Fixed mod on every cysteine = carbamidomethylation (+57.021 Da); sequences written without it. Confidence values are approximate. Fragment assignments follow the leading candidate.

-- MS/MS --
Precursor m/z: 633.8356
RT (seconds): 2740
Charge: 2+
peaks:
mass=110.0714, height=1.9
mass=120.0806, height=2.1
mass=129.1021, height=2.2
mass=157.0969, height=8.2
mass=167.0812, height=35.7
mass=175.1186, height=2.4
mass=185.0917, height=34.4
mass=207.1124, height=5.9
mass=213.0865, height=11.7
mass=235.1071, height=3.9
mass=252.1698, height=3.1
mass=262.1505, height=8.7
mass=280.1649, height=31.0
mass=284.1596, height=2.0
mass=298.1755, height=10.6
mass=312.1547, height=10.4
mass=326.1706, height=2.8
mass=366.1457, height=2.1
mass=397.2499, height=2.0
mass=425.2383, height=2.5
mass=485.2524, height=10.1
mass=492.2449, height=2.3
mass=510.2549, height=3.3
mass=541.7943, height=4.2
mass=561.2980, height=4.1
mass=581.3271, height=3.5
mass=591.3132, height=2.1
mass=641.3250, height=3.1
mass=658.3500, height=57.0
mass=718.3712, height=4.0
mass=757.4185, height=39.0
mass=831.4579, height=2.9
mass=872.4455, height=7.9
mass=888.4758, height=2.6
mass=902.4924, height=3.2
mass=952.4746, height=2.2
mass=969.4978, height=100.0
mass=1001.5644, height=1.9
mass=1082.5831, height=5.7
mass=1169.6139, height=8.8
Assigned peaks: 969.4978 (y9); 658.3500 (y6); 757.4185 (y7); 167.0812 (b2-H2O); 185.0917 (b2); 280.1649 (b3-H2O); 213.0865 (internal PD); 298.1755 (b3); 312.1547 (internal PDV); 485.2524 (y9^2+); 1169.6139 (y11); 262.1505 (y2); 157.0969 (a2); 872.4455 (y8); 1082.5831 (y10); 541.7943 (y10^2+); 561.2980 (y5); 510.2549 (b5); 641.3250 (y6-NH3); 326.1706 (internal LPD); 425.2383 (internal LPDV); 175.1186 (y1); 492.2449 (b5-H2O); 952.4746 (y9-NH3); 591.3132 (b6-H2O)
What it could be: {"PSLPDVPGIESR": "very high"}
PTMs: none
Chemical formula: C55H91N15O19
Precursor error: -3.9 ppm
Cleavages seen: 9 of 11
Taxon: Homo sapiens
Measured neutral mass: 1265.657 Da
Order taken from the database: G8-E10

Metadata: The sample was prepared from Homo sapiens. Peptides were fragmented with HCD.